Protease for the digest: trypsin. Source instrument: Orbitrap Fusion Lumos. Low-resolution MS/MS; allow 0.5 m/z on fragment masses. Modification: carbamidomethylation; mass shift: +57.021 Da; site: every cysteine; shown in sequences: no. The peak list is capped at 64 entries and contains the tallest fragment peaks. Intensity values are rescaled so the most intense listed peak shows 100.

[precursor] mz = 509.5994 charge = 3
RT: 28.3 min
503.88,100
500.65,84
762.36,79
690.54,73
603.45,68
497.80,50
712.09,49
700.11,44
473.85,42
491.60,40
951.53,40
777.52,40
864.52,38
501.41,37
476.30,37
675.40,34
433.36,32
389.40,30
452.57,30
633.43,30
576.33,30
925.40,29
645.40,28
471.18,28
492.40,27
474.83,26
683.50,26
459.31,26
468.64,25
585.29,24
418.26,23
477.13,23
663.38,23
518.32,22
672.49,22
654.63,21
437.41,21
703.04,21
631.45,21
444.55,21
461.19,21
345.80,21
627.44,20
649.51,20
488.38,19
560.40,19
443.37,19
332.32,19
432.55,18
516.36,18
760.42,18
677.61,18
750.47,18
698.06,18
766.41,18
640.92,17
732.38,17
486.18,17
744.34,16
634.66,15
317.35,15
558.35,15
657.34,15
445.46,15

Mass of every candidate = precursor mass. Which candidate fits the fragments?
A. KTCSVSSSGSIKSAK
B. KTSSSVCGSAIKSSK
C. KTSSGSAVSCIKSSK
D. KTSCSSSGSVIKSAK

Choice A (KTCSVSSSGSIKSAK). The counts of b and y ions that match are 19 for A, 11 for B, 6 for C and 9 for D.

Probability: 99%
Marked peaks: y6^2 317.35 | b6^2 332.32 | y7^2 345.80 | y8^2 389.40 | y4 433.36 | y10^2 476.30 | b10^2 491.60 | precursor-H2O^3 503.88 | b5-H2O 558.35 | b5 576.33 | y6 633.43 | y13^2 649.51 | b6 663.38 | y7 690.54 | y14^2 700.11 | b7-H2O 732.38 | b7 750.47 | y8 777.52 | y9 864.52 | y10 951.53